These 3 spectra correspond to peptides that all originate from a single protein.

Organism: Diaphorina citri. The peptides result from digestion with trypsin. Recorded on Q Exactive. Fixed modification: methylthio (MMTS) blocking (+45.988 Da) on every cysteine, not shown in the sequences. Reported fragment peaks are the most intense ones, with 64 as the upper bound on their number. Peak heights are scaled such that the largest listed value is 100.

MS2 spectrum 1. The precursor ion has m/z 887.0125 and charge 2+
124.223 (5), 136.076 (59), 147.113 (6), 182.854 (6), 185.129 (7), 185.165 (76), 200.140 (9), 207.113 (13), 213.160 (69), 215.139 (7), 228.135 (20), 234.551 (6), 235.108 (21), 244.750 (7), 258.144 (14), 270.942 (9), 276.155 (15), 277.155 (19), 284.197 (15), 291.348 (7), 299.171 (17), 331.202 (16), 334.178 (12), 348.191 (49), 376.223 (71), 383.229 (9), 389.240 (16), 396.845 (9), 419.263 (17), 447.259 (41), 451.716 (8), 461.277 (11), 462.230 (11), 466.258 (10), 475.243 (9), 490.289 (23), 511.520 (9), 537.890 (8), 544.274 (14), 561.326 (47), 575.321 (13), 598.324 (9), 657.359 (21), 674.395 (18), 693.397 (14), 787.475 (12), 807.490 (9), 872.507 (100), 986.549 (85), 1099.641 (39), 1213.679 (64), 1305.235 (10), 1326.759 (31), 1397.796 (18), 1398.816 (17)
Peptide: VLYALNLNPTLATIEK
Estimated confidence: near certain, 99%
Lower-ranked matches: none
Labelled peaks:
124.223 5 unassigned
136.076 59 imm Y
147.113 6 y1
182.854 6 unassigned
185.129 7 internal AL
185.165 76 a2
200.140 9 internal LN-28
207.113 13 internal YA-28
213.160 69 b2
215.139 7 internal TL
228.135 20 internal LN
234.551 6 unassigned
235.108 21 internal YA
244.750 7 unassigned
258.144 14 y2-18
270.942 9 unassigned
276.155 15 y2
277.155 19 internal LY
284.197 15 unassigned
291.348 7 unassigned
299.171 17 internal ALN
331.202 16 unassigned
334.178 12 unassigned
348.191 49 internal LYA
376.223 71 b3
383.229 9 internal PTLA
389.240 16 y3
396.845 9 unassigned
419.263 17 a4
447.259 41 b4
451.716 8 unassigned
461.277 11 internal LYAL
462.230 11 unassigned
466.258 10 unassigned
475.243 9 unassigned
490.289 23 y4
511.520 9 unassigned
537.890 8 unassigned
544.274 14 unassigned
561.326 47 y5
575.321 13 unassigned
598.324 9 unassigned
657.359 21 b6-17
674.395 18 b6
693.397 14 unassigned
787.475 12 b7
807.490 9 unassigned
872.507 100 y8
986.549 85 y9
1099.641 39 y10
1213.679 64 y11
1305.235 10 unassigned
1326.759 31 y12
1397.796 18 y13
1398.816 17 unassigned

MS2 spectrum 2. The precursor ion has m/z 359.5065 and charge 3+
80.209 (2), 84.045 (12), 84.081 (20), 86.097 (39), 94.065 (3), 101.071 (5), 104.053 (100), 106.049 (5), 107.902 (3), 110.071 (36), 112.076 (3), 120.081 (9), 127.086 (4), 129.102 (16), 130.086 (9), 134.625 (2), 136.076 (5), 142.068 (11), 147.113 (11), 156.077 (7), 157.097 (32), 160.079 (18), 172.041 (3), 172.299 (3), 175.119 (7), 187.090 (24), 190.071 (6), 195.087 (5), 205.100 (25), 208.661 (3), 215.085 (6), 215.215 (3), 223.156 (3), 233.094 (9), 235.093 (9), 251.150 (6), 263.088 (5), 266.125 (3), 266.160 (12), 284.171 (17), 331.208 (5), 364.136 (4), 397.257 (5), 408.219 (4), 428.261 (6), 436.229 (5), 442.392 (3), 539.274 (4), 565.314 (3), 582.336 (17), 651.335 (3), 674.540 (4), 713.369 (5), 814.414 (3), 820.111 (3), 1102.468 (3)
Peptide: MMTMGQLHK
Estimated confidence: near certain, 99%
Lower-ranked matches: none
Labelled peaks:
80.209 2 unassigned
84.045 12 imm Q-17
84.081 20 imm K-17
86.097 39 imm L/I
94.065 3 unassigned
101.071 5 imm Q
104.053 100 imm M
106.049 5 unassigned
107.902 3 unassigned
110.071 36 imm H
112.076 3 unassigned
120.081 9 unassigned
127.086 4 unassigned
129.102 16 y1-18
130.086 9 y1-17
134.625 2 unassigned
136.076 5 unassigned
142.068 11 unassigned
147.113 11 y1
156.077 7 unassigned
157.097 32 unassigned
160.079 18 unassigned
172.041 3 unassigned
172.299 3 unassigned
175.119 7 unassigned
187.090 24 unassigned
190.071 6 unassigned
195.087 5 unassigned
205.100 25 internal MT-28
208.661 3 unassigned
215.085 6 internal MT-18
215.215 3 unassigned
223.156 3 internal LH-28
233.094 9 internal MT
235.093 9 a2
251.150 6 internal LH
263.088 5 b2
266.125 3 unassigned
266.160 12 y2-18
284.171 17 y2
331.208 5 unassigned
364.136 4 b3
397.257 5 y3
408.219 4 unassigned
428.261 6 unassigned
436.229 5 internal GQLH
442.392 3 unassigned
539.274 4 unassigned
565.314 3 y5-17
582.336 17 y5
651.335 3 unassigned
674.540 4 unassigned
713.369 5 y6
814.414 3 y7
820.111 3 unassigned
1102.468 3 unassigned

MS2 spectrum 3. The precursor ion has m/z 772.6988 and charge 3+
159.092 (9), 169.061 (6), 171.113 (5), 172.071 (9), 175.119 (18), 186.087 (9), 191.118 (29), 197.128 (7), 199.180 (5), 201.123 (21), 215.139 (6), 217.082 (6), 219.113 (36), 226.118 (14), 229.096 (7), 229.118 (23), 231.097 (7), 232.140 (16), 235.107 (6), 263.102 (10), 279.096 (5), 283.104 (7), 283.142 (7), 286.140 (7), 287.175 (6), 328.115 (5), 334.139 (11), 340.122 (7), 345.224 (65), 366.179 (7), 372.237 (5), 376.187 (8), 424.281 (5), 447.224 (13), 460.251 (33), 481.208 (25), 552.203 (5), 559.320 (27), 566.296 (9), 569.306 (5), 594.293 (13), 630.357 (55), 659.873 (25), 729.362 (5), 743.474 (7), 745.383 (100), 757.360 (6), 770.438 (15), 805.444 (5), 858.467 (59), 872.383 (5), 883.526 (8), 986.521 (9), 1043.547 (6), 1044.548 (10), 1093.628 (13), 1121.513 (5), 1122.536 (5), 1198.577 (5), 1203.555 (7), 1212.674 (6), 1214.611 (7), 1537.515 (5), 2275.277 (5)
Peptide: FAFDIYDTEGNGQIDAVDLGR
Estimated confidence: near certain, 99%
Lower-ranked matches: none
Labelled peaks:
159.092 9 unassigned
169.061 6 unassigned
171.113 5 internal AV
172.071 9 internal GN
175.119 18 y1
186.087 9 internal GQ
191.118 29 a2
197.128 7 unassigned
199.180 5 unassigned
201.123 21 internal DI-28
215.139 6 unassigned
217.082 6 internal DT
219.113 36 b2
226.118 14 unassigned
229.096 7 unassigned
229.118 23 internal DI
231.097 7 internal TE
232.140 16 y2
235.107 6 internal FD-28
263.102 10 internal FD
279.096 5 internal YD
283.104 7 unassigned
283.142 7 unassigned
286.140 7 internal DAV
287.175 6 unassigned
328.115 5 unassigned
334.139 11 internal AFD
340.122 7 unassigned
345.224 65 y3
366.179 7 b3
372.237 5 unassigned
376.187 8 internal FDI
424.281 5 unassigned
447.224 13 internal AFDI
460.251 33 y4
481.208 25 b4
552.203 5 unassigned
559.320 27 y5
566.296 9 a5
569.306 5 unassigned
594.293 13 b5
630.357 55 y6
659.873 25 unassigned
729.362 5 a6
743.474 7 unassigned
745.383 100 y7
757.360 6 b6
770.438 15 unassigned
805.444 5 unassigned
858.467 59 y8
872.383 5 b7
883.526 8 unassigned
986.521 9 y9
1043.547 6 y10
1044.548 10 unassigned
1093.628 13 unassigned
1121.513 5 unassigned
1122.536 5 unassigned
1198.577 5 unassigned
1203.555 7 unassigned
1212.674 6 unassigned
1214.611 7 y12
1537.515 5 unassigned
2275.277 5 unassigned

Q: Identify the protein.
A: Myosin light chain alkali (LOC103508000, A0A1S3CZ62).

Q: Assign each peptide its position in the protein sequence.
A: FAFDIYDTEGNGQIDAVDLGR (14-34), VLYALNLNPTLATIEK (35-50), MMTMGQLHK (147-155).

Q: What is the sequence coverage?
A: The coverage comes to 46 of 157 residues, or 29%.